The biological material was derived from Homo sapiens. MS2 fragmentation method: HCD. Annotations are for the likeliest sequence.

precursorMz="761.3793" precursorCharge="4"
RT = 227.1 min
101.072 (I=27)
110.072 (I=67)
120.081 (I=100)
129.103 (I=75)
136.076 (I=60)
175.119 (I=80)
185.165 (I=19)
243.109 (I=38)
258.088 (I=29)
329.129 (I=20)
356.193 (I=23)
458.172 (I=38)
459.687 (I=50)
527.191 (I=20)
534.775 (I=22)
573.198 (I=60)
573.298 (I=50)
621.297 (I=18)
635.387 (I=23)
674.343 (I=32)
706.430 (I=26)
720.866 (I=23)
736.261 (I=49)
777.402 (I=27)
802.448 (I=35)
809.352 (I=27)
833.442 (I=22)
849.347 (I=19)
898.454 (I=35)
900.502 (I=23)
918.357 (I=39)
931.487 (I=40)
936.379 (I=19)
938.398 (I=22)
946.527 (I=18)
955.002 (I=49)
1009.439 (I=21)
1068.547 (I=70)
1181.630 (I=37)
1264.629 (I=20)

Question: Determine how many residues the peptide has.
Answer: The peptide has 26 residues.

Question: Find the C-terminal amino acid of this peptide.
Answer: Arginine, R.

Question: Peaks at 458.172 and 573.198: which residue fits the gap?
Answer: The residue mass of aspartate (D) is 115.027, which matches the gap of 115.026.

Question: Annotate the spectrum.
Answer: y1 +R (175.119), y5 (573.298), y6 +T (674.343), y7 +K (802.448), y8 +E (931.487), y9 +H (1068.547), y9^2+ (534.775), y10 +L (1181.630), y12^2+ +C[Carbamidomethyl]V (720.866), y13^2+ +L (777.402), y15^2+ +NQ (898.454), y16^2+ +L (955.002), b2 +PC[Carbamidomethyl] (258.088), b3 +A (329.129), b4 +E (458.172), b5 +D (573.198), b6 +Y (736.261), b7 +L (849.347), b8 +S (936.379), b8-H2O (918.357), internal NQ (243.109), internal LNQ (356.193), immonium Q (101.072), immonium H (110.072), immonium Y (136.076)

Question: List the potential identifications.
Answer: PC[Carbamidomethyl]AEDYLSVVLNQLC[Carbamidomethyl]VLHEKTPVSDR
Reliability: 99%

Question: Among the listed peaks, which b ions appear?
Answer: b2, b3, b4, b5, b6, b7 and b8.

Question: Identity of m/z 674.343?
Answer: The ion observed at m/z 674.343 is y6. It represents the last 6 residues (TPVSDR), charge 1+.

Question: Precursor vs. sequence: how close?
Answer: The computed m/z is 761.3810; the error is therefore -2.3 ppm.

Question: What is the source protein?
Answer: Albumin (ALB, P02768), residues 471 to 496.